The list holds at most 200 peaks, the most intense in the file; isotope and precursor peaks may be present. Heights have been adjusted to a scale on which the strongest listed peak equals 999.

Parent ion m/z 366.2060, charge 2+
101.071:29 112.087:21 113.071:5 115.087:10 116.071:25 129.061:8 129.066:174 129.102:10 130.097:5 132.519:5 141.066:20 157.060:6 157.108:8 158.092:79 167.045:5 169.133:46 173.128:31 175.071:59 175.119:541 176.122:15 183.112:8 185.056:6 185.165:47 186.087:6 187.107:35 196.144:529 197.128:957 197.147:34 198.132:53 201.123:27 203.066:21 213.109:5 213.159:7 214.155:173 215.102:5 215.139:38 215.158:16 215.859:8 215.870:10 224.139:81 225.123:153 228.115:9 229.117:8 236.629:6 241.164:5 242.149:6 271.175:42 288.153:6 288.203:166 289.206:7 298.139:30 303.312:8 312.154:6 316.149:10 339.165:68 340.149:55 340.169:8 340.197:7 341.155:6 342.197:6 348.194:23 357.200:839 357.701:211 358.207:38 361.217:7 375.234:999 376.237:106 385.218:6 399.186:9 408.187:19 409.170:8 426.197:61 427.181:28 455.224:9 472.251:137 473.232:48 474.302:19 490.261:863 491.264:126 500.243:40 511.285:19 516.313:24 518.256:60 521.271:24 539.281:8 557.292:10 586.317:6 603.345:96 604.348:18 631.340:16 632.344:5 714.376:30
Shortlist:
#1 AGLDSLR: uncertain, 50%
#2 AGLDSIR: uncertain, 50%
Mass alone cannot separate the I and L versions.
Observed mass: 730.397 Da
What each peak is for the leading candidate: 375.234 is y3; 490.261 is y4; 357.200 is prec-H2O++; 175.119 is y1; 357.701 is prec-H2O++ isotope; 129.066 is b2; 214.155 is a3; 288.203 is y2; 472.251 is y4-H2O; 491.264 is y4 isotope; 376.237 is y3 isotope; 603.345 is y5; 224.139 is b3-H2O; 158.092 is y1-NH3; 339.165 is b4-H2O; 426.197 is b5-H2O; 175.071 is internal DS-CO; 473.232 is y4-NH3; 271.175 is y2-NH3; 173.128 is internal SL-CO; 298.139 is internal LDS-H2O; 101.071 is a2; 201.123 is internal SL; 112.087 is imm(R-NH3); 203.066 is internal DS; 604.348 is y5 isotope; 215.158 is a3 isotope; 176.122 is y1 isotope; 316.149 is internal LDS; 557.292 is b6; 229.117 is internal LD; 183.112 is internal SL-H2O; 157.108 is y1-H2O; 539.281 is b6-H2O; 340.169 is b4-H2O isotope; 289.206 is y2 isotope; 236.629 is y4-H2O++; 185.056 is internal DS-H2O; 242.149 is b3; 586.317 is y5-NH3

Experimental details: The enzyme used for digestion was trypsin. Instrument for these spectra: Q Exactive HF.